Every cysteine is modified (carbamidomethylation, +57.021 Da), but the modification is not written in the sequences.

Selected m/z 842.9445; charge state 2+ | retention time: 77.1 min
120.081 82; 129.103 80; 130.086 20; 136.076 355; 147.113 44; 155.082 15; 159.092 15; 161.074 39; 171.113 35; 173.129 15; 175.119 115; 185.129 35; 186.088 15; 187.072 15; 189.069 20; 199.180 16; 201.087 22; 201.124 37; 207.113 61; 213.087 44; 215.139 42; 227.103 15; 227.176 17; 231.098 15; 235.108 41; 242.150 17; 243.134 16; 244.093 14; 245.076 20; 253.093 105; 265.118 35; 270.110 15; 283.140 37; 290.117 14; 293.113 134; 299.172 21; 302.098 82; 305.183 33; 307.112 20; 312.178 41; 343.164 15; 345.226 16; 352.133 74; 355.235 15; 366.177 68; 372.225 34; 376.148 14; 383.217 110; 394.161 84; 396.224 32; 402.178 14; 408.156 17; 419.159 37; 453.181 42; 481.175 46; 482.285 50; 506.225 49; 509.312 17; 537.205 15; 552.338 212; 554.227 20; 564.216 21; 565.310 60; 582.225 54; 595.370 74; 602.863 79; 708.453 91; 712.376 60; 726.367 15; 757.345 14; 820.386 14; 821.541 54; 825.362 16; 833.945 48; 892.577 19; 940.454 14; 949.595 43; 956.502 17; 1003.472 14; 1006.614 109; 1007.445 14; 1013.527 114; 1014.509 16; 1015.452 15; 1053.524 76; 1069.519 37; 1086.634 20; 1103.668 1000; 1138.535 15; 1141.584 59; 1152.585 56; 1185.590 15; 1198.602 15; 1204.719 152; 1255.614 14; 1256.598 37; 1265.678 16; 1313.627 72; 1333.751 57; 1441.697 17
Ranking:
1. GMYETPGGAILLVAHR (near certain, 99%)
Modified residues: none | Molecular formula: C75H121N21O21S | Monoisotopic mass: 1683.8767 Da | Matched intensity: 66% | Bond coverage: 14 of 15 | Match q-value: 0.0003 | Residues the ladder does not order: G1-M2
Ions assigned: 1103.668: y11, 136.076: imm(Y), 552.338: y11^2, 1204.719: y12, 293.113: YE internal, 175.119: y1, 383.217: y3, 1006.614: y10, 708.453: y6, 394.161: YET internal, 602.863: y12^2, 352.133: b3, 595.370: y5, 1333.751: y13, 582.225: b5, 821.541: y7, 482.285: y4, 833.945: precursor-H2O^2, 481.175: b4, 213.087: ET-H2O internal, 949.595: y9, 453.181: a4, 312.178: y2, 161.074: a2, 283.140: PGGA internal, 171.113: VA internal, 265.118: YE-CO internal, 185.129: AI internal, 396.224: PGGAI internal, 299.172: GGAI internal, 564.216: b5-H2O, 189.069: b2, 1086.634: y11-NH3, 554.227: a5, 892.577: y8, 227.176: IL internal, 509.312: PGGAIL internal, 242.150: GAI internal, 199.180: IL-CO internal, 1185.590: b12-H2O, 231.098: ET internal, 155.082: PG internal, 186.088: GGA internal, 355.235: GAIL internal, 376.148: YET-H2O internal

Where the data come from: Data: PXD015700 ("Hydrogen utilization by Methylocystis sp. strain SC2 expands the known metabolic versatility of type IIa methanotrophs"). The biological source of the sample is Methylocystis hydrogenophila. Sample conditions: strain: SC2; material: cells. Digestion was done with trypsin. The experiment used Q Exactive as its mass spectrometer.